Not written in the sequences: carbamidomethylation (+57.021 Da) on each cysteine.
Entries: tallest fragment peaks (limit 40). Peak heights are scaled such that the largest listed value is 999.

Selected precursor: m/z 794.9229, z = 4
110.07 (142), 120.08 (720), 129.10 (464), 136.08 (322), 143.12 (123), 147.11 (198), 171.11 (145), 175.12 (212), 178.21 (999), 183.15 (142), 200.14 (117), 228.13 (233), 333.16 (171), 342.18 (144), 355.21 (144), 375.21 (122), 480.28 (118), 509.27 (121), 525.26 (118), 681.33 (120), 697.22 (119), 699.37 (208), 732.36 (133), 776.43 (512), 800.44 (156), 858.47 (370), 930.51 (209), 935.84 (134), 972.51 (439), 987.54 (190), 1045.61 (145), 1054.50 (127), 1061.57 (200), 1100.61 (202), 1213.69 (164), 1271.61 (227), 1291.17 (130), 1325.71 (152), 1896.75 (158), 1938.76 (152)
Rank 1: not identified
Observed mass: 3175.662 Da

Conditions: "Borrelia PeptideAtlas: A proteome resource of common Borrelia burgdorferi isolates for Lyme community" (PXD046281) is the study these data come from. Origin (species): Borreliella burgdorferi. Sample details: run type: fraction series; strain: B31-5A4; extract: total proteome, high pH reversed-phase fractionation; fraction: fraction 10.